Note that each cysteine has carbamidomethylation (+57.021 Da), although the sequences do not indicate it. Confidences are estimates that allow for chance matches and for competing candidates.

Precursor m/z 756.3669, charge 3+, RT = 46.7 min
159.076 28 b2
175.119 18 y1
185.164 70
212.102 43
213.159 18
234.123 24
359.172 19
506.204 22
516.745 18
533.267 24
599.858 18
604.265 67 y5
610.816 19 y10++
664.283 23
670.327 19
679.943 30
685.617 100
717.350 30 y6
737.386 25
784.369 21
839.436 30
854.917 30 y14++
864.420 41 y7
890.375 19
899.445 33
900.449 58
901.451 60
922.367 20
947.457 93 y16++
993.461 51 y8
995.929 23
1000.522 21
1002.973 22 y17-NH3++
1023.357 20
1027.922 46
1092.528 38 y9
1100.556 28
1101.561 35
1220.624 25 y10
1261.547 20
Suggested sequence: TGSQGQCTQVKVEFLGEENR
Certainty: 90%
Mods: only the fixed ones | Formula: C93H151N29O35S | Theoretical neutral mass: 2266.0648 Da | Explained intensity: 34% | Bond coverage: 10 of 19 | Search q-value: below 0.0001 | Protein: Small ribosomal subunit protein eS28 (100114027, A0A7M7LJU3) | Organism: Nasonia vitripennis

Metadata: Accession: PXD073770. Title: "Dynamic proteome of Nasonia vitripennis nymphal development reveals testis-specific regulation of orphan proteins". This sample is of Nasonia vitripennis origin. Digestion of the proteins employed trypsin. Spectra were acquired on Q Exactive HF.